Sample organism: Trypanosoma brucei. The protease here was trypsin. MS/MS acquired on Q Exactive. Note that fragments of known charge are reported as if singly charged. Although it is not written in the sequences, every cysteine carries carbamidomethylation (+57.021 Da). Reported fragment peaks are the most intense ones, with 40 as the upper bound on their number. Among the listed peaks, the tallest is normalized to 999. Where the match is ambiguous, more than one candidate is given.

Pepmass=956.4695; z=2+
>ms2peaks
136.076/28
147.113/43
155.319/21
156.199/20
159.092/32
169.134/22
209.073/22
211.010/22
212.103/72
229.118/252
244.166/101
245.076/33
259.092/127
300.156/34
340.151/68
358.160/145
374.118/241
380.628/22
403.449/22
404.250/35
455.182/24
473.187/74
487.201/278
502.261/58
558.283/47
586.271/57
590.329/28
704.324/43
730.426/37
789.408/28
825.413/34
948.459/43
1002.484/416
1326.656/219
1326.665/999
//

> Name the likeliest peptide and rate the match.
LDEEVPNIGQLSDGGGSPK
Chance of being right: 0.99

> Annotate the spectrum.
| m/z | ion |
|---|---|
| 147.113 | y1 |
| 212.103 | internal PN |
| 229.118 | b2 |
| 244.166 | y2 |
| 245.076 | internal DE |
| 259.092 | internal EE |
| 340.151 | b3-H2O |
| 358.160 | b3 |
| 374.118 | internal DEE |
| 473.187 | internal DEEV |
| 487.201 | b4 |
| 502.261 | y6 |
| 558.283 | y12++ |
| 586.271 | b5 |
| 704.324 | y8 |
| 1002.484 | y11 |
| 1326.665 | y14 |